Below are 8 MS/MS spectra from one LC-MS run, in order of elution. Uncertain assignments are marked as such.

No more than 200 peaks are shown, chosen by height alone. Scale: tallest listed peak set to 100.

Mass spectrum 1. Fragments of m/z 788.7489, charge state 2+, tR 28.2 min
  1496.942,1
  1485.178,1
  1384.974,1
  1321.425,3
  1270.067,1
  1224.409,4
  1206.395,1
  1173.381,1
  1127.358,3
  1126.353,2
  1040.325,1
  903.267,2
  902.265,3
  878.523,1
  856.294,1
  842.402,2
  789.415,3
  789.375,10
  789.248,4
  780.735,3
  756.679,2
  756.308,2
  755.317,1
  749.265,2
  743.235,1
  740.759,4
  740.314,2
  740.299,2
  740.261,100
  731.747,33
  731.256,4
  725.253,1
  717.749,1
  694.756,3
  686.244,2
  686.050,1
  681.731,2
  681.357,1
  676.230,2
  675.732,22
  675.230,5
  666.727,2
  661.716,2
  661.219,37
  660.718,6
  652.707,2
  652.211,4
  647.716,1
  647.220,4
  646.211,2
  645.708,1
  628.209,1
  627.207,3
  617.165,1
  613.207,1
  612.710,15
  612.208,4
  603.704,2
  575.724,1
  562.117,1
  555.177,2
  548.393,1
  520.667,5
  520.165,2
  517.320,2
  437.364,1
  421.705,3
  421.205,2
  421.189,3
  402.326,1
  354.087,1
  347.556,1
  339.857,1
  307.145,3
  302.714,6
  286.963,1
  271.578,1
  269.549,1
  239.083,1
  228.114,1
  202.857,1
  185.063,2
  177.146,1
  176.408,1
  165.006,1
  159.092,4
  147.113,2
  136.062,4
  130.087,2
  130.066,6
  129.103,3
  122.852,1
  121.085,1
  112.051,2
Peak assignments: 147.113 y1, 307.145 y2, 627.207 y4, 902.265 y6, 520.165 y7(2+), 1126.353 y8, 612.208 y9(2+), 354.087 b2, 675.230 b5, 129.103 y1-H2O, 130.087 y1-NH3, 159.092 W immonium, 628.209 y4 iso1, 676.230 b5 iso1, 903.267 y6 iso1
Interpretation: WS(ph)PSHC(cam)DC(cam)C(cam)C(cam)K (confidence 90%)
Mods: phosphorylation on S2, carbamidomethylation on C6, carbamidomethylation on C8, carbamidomethylation on C9 and carbamidomethylation on C10; Precursor mass error: +4.3 ppm; Taxon: Homo sapiens

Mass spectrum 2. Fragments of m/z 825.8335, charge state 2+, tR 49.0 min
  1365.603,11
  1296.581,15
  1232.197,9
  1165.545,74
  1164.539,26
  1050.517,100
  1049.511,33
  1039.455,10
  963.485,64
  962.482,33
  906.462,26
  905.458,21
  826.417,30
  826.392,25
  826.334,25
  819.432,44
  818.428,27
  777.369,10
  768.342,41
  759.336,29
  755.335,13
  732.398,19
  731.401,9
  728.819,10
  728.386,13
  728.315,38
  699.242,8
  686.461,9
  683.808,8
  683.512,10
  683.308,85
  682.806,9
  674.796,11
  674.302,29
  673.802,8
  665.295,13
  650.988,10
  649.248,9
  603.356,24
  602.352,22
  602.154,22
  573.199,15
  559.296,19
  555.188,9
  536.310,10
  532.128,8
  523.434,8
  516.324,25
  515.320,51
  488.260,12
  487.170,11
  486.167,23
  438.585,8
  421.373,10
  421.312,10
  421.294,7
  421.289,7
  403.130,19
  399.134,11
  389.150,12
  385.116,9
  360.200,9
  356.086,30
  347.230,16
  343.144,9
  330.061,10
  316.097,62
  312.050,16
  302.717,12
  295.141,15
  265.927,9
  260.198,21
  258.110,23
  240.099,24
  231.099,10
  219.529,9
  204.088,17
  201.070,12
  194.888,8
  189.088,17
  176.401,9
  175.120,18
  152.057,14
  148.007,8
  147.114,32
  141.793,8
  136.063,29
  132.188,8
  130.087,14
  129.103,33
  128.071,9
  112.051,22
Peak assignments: 147.114 y1, 260.198 y2, 347.230 y3, 515.320 y5, 602.352 y6, 731.401 y7, 818.428 y8, 905.458 y9, 962.482 y10, 1049.511 y11, 1164.539 y12, 189.088 b2, 356.086 b3, 602.154 b5, 129.103 y1-H2O, 130.087 y1-NH3, 682.806 y14-H3PO4(2+), 258.110 b3-H3PO4, 389.150 b4-H3PO4, 516.324 y5 iso1
Interpretation: STS(ph)MDSGSSESPASLK (confidence 98%)
Mods: phosphorylation on S3; Precursor mass error: +2.0 ppm; Taxon: Homo sapiens

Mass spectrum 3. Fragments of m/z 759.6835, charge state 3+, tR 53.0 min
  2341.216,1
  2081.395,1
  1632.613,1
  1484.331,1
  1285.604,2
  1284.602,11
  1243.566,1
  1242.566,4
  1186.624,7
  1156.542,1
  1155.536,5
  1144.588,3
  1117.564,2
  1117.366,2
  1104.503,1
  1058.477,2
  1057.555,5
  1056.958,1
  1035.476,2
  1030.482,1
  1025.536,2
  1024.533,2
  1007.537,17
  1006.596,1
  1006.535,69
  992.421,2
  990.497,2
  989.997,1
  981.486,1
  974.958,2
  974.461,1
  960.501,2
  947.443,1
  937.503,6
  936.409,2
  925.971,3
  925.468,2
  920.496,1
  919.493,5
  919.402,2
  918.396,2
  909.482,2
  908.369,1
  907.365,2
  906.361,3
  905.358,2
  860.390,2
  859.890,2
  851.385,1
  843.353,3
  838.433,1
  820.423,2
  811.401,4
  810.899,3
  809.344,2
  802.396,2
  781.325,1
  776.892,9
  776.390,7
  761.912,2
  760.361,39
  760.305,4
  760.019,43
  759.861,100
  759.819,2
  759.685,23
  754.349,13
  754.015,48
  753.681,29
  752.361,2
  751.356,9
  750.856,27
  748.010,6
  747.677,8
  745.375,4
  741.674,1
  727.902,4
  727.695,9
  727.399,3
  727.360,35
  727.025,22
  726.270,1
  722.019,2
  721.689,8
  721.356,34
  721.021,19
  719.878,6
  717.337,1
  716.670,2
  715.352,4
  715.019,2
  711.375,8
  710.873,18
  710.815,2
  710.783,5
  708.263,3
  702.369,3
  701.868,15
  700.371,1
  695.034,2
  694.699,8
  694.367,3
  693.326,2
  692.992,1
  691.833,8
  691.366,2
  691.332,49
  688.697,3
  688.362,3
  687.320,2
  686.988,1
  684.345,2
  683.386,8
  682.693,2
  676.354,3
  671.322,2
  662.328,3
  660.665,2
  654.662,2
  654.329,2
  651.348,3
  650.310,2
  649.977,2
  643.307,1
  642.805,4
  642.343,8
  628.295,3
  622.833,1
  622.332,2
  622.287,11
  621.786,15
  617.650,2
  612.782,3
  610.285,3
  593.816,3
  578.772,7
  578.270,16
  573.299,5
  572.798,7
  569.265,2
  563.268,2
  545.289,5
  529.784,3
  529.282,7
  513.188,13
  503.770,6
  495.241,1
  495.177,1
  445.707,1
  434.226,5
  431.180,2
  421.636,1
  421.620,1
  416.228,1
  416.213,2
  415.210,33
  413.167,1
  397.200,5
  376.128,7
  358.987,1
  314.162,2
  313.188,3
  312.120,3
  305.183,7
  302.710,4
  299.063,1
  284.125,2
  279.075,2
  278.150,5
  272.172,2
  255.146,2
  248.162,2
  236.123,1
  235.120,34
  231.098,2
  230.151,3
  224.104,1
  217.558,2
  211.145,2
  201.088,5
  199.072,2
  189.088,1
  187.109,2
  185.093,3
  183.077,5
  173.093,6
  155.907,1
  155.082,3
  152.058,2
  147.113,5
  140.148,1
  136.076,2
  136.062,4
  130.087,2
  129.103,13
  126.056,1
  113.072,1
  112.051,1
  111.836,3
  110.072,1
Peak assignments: 147.113 y1, 248.162 y2, 305.183 y3, 434.226 y4, 563.268 y5, 676.354 y6, 843.353 y7, 1058.477 y9, 1155.536 y10, 578.270 y10(2+), 1242.566 y11, 621.786 y11(2+), 671.322 y12(2+), 776.390 y14(2+), 859.890 y15(2+), 974.461 y17(2+), 649.977 y17(3+), 692.992 y18(3+), 716.670 y19(3+), 201.088 b2, 431.180 b4, 726.270 b6, 936.409 b8, 1035.476 b9, 610.285 b11(2+), 129.103 y1-H2O, 130.087 y1-NH3, 230.151 y2-H2O, 416.213 y4-H2O, 745.375 y7-H3PO4, 960.501 y9-H3PO4, 1057.555 y10-H3PO4, 529.282 y10-H3PO4(2+), 569.265 y10-H2O(2+), 1144.588 y11-H3PO4, 572.798 y11-H3PO4(2+), 612.782 y11-H2O(2+), 622.332 y12-H3PO4(2+), 727.399 y14-H3PO4(2+), 810.899 y15-H3PO4(2+), 925.468 y17-H3PO4(2+), 989.997 y18-H3PO4(2+), 183.077 b2-H2O, 312.120 b3-H2O, 413.167 b4-H2O, 628.295 b6-H3PO4, 708.263 b6-H2O, 838.433 b8-H3PO4, 918.396 b8-H2O, 937.503 b9-H3PO4, 1024.533 b10-H3PO4, 1104.503 b10-H2O, 1056.958 b19-H2O(2+), 173.093 a2, 727.025 parent-H3PO4(3+), 753.681 parent-H2O(3+), 754.015 parent-NH3(3+), 759.685 parent(3+), 313.188 internal PSK, 529.784 y10-H3PO4(2+) iso1, 573.299 y11-H3PO4(2+) iso1, 578.772 y10(2+) iso1, 622.287 y11(2+) iso1, 622.833 y12-H3PO4(2+) iso1, 650.310 y17(3+) iso1, 693.326 y18(3+) iso1, 727.360 parent-H3PO4(3+) iso1, 727.695 parent-H3PO4(3+) iso2, 727.902 y14-H3PO4(2+) iso1, 754.349 parent-NH3(3+) iso1, 760.019 parent(3+) iso1, 776.892 y14(2+) iso1, 811.401 y15-H3PO4(2+) iso1, 860.390 y15(2+) iso1, 919.402 b8-H2O iso1, 925.971 y17-H3PO4(2+) iso1, 974.958 y17(2+) iso1, 990.497 y18-H3PO4(2+) iso1, 1025.536 b10-H3PO4 iso1, 1156.542 y10 iso1, 1243.566 y11 iso1
Interpretation: EAETKS(ph)PLVSPSKS(ph)LEEGTK (confidence 95%)
Mods: phosphorylation on S6 and phosphorylation on S14; Precursor mass error: +2.7 ppm; Taxon: Homo sapiens

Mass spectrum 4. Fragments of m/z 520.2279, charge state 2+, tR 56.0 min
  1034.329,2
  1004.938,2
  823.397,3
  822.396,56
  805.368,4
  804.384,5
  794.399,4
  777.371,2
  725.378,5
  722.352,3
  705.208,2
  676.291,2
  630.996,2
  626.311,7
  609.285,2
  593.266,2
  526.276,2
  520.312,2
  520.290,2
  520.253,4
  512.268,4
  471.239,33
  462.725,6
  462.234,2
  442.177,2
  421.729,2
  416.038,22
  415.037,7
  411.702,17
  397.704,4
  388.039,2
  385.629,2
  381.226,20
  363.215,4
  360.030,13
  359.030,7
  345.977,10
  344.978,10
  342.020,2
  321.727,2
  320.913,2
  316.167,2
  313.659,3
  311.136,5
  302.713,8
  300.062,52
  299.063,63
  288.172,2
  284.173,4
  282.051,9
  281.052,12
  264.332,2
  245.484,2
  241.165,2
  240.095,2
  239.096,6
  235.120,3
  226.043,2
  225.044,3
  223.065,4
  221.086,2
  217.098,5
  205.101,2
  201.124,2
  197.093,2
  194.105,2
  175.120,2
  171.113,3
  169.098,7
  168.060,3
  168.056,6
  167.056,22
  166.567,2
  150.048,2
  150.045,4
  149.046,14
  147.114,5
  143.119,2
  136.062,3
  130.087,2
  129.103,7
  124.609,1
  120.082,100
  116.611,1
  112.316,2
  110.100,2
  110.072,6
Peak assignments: 147.114 y1, 284.173 y2, 381.226 y3, 512.268 y4, 626.311 y5, 313.659 y5(2+), 725.378 y6, 129.103 y1-H2O, 130.087 y1-NH3, 363.215 y3-H2O, 609.285 y5-NH3, 794.399 y7-H3PO4, 397.704 y7-H3PO4(2+), 217.098 b2-H3PO4, 316.167 b3-H3PO4, 471.239 parent-H3PO4(2+), 110.072 H immonium, 120.082 F immonium
Interpretation: FS(ph)VNMPHK (confidence 99%)
Mods: phosphorylation on S2; Precursor mass error: +5.2 ppm; Taxon: Homo sapiens

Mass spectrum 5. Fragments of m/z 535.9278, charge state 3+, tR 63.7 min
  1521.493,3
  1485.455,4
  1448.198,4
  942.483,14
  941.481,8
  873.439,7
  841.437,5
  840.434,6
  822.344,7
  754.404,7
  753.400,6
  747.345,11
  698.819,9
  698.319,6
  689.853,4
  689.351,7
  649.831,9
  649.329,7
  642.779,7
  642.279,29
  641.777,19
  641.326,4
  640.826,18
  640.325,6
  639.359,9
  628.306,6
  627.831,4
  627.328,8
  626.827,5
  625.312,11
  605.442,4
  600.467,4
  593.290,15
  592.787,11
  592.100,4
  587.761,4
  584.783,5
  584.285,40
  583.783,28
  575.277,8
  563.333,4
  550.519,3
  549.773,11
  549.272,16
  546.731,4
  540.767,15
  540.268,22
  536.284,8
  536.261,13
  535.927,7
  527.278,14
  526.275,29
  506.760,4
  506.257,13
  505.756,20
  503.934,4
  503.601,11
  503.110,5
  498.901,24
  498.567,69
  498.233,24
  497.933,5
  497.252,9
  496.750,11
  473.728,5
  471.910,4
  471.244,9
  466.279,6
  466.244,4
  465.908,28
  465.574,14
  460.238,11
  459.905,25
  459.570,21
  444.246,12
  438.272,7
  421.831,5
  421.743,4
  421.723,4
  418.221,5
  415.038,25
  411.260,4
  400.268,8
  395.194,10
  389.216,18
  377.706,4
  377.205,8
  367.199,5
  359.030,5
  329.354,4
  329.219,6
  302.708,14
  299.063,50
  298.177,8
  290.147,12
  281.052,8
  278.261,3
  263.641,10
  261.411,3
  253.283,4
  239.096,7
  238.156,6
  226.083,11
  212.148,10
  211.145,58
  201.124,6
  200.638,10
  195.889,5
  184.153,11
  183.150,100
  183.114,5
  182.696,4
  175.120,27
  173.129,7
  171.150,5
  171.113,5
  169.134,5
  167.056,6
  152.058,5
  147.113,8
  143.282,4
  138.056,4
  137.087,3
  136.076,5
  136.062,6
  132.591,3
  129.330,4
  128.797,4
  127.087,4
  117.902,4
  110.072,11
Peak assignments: 175.120 y1, 290.147 y2, 389.216 y3, 526.275 y4, 263.641 y4(2+), 639.359 y5, 753.400 y6, 377.205 y6(2+), 840.434 y7, 941.481 y8, 471.244 y8(2+), 641.777 y11(2+), 698.319 y12(2+), 498.233 y13(3+), 211.145 b2, 411.260 b4, 505.756 y9-H3PO4(2+), 549.272 y10-H3PO4(2+), 592.787 y11-H3PO4(2+), 649.329 y12-H3PO4(2+), 183.150 a2, 535.927 parent(3+), 298.177 internal PIS, 110.072 H immonium, 184.153 a2 iso1, 212.148 b2 iso1, 377.706 y6(2+) iso1, 506.257 y9-H3PO4(2+) iso1, 506.760 y9-H3PO4(2+) iso2, 527.278 y4 iso1, 536.261 parent(3+) iso1, 549.773 y10-H3PO4(2+) iso1, 593.290 y11-H3PO4(2+) iso1, 642.279 y11(2+) iso1, 642.779 y11(2+) iso2, 649.831 y12-H3PO4(2+) iso1, 698.819 y12(2+) iso1, 841.437 y7 iso1
Interpretation: LPISSS(ph)TSNLHVDR (confidence 90%); alternatively LPISS(ph)STSNLHVDR (confidence 10%)
The peaks do not settle the modification site.
Mods: phosphorylation on S6; Precursor mass error: +3.5 ppm; Taxon: Homo sapiens

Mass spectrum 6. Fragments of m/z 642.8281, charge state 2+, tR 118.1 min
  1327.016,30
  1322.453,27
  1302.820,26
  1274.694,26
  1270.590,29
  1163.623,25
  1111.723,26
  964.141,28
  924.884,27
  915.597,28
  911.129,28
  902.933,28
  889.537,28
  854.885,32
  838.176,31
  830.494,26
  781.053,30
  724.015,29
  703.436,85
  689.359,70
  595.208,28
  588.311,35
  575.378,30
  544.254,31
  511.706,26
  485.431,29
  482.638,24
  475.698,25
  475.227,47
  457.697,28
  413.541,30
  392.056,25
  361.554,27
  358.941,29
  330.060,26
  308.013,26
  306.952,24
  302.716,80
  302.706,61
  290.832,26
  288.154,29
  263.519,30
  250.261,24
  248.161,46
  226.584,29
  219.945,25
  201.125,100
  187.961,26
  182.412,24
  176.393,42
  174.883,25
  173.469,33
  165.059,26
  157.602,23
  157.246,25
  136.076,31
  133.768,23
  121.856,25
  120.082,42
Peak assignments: 248.161 y2, 575.378 y5, 703.436 y6, 889.537 y8, 201.125 a2
Interpretation: DLS(ph)SVQTLLTK (confidence 85%); alternatively DLSS(ph)VQTLLTK (confidence 5%)
The peaks do not settle the modification site.
Mods: phosphorylation on S3; Precursor mass error: +3.3 ppm; Taxon: Homo sapiens

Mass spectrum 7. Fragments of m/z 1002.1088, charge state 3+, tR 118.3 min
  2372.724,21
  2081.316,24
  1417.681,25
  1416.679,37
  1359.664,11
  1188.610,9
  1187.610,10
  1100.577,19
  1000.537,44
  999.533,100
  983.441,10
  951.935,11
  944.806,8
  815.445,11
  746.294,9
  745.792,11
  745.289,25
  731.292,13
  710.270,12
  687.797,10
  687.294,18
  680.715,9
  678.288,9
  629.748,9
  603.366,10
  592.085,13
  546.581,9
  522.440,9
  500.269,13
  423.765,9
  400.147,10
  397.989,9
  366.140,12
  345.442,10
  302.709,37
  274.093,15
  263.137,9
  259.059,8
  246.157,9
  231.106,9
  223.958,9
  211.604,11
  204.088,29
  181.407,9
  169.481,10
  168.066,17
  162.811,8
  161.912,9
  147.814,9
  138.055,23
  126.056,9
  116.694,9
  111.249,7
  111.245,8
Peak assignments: 246.157 y2, 603.366 y5, 815.445 y7, 999.533 y9, 500.269 y9(2+), 1100.577 y10, 1187.610 y11, 1359.664 y13, 1416.679 y14, 745.289 b14(2+), 745.792 b14(2+) iso1, 746.294 b14(2+) iso2, 1000.537 y9 iso1, 1188.610 y11 iso1, 1417.681 y14 iso1
Interpretation: DMPHPLAGS(ph)SSEEAVGGDSTPSPDLLMAR (confidence 35%); alternatively DMPHPLAGSS(ph)SEEAVGGDSTPSPDLLMAR (confidence 25%); alternatively DMPHPLAGSSS(ph)EEAVGGDSTPSPDLLMAR (confidence 25%)
The peaks do not settle the modification site.
Taxon: Homo sapiens

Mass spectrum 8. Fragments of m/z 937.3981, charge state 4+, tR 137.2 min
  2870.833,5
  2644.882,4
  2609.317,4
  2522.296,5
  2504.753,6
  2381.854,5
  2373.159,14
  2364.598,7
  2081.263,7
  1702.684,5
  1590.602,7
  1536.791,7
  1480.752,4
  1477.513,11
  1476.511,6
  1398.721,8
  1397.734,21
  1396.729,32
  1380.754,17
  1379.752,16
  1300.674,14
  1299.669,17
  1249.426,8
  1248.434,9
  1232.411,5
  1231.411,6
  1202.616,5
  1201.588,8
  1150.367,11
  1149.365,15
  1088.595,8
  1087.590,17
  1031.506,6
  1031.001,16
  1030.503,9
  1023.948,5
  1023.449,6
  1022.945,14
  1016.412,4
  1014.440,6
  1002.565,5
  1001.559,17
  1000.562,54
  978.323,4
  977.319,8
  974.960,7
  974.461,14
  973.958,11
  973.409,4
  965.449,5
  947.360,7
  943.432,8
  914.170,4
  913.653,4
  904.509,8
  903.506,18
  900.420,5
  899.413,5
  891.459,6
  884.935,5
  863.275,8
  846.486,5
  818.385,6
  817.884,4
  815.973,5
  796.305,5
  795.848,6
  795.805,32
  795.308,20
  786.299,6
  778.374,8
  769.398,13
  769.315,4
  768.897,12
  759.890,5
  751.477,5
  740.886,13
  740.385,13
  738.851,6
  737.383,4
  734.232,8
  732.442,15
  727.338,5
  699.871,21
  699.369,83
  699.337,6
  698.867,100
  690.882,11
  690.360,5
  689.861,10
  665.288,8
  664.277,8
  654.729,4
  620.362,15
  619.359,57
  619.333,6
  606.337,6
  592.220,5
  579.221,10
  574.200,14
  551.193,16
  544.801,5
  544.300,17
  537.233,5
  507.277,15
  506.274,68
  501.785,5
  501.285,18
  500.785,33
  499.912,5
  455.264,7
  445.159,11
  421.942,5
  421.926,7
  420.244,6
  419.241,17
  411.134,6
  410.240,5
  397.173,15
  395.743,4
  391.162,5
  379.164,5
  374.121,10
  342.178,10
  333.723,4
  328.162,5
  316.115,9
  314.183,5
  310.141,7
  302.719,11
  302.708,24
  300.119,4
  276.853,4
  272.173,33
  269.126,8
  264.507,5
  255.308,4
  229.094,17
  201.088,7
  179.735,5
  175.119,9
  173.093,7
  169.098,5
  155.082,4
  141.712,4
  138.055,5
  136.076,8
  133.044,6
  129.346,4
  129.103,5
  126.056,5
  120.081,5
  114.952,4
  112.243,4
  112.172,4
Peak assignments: 175.119 y1, 272.173 y2, 419.241 y3, 506.274 y4, 619.359 y5, 732.442 y6, 846.486 y7, 903.506 y8, 1000.562 y9, 500.785 y9(2+), 1087.590 y10, 544.300 y10(2+), 1202.616 y11, 1299.669 y12, 1396.729 y13, 698.867 y13(2+), 817.884 y15(2+), 899.413 y16(2+), 1022.945 y18(2+), 201.088 b2, 316.115 b3, 445.159 b4, 574.200 b5, 734.232 b6, 863.275 b7, 977.319 b8, 1149.365 b10, 1248.434 b11, 1476.511 b14, 1702.684 b16, 689.861 y13-H2O(2+), 740.385 y14-H3PO4(2+), 1536.791 y15-H3PO4, 768.897 y15-H3PO4(2+), 973.958 y18-H3PO4(2+), 1014.440 y18-NH3(2+), 1030.503 y19-H3PO4(2+), 1231.411 b11-NH3, 173.093 a2, 155.082 internal PG, 229.094 internal GGN, 269.126 internal PGN, 300.119 internal PDS, 310.141 internal PPD, 328.162 internal VGGN, 342.178 internal GGNL, 374.121 internal EDE, 397.173 internal PPDS, 411.134 internal C(cam)SY, 120.081 F immonium, 133.044 C(cam) immonium, 136.076 Y immonium, 420.244 y3 iso1, 501.285 y9(2+) iso1, 501.785 y9(2+) iso2, 507.277 y4 iso1, 544.801 y10(2+) iso1, 620.362 y5 iso1, 690.360 y13-H2O(2+) iso1, 699.369 y13(2+) iso1, 699.871 y13(2+) iso2, 740.886 y14-H3PO4(2+) iso1, 769.398 y15-H3PO4(2+) iso1, 818.385 y15(2+) iso1, 904.509 y8 iso1, 974.461 y18-H3PO4(2+) iso1, 974.960 y18-H3PO4(2+) iso2, 978.323 b8 iso1, 1001.559 y9 iso1, 1002.565 y9 iso2, 1023.449 y18(2+) iso1, 1023.948 y18(2+) iso2, 1031.001 y19-H3PO4(2+) iso1, 1031.506 y19-H3PO4(2+) iso2, 1088.595 y10 iso1, 1150.367 b10 iso1, 1232.411 b11-NH3 iso1, 1300.674 y12 iso1, 1397.734 y13 iso1, 1477.513 b14 iso1
Interpretation: AEDEEC(cam)ENDGVGGNLLC(cam)SYGT(ph)PPDSPGNLLSFPR (confidence 99%)
Mods: carbamidomethylation on C6, carbamidomethylation on C17 and phosphorylation on T21; Precursor mass error: +2.2 ppm; Taxon: Homo sapiens

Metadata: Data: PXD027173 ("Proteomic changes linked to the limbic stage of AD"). Source organism: Homo sapiens. Cryostat sections lysed in SDS/DTT, alkylated, ethanol precipitated; lysines chemically acetylated with NAS-d3 for global/acetylome, or Fe(III)-IMAC phosphopeptide enrichment; tryptic digestion; nanoLC C18 on Q Exactive HF-X, top20 or top15 DDA. Enzyme used for proteolysis: trypsin. Precursor fragmentation: HCD.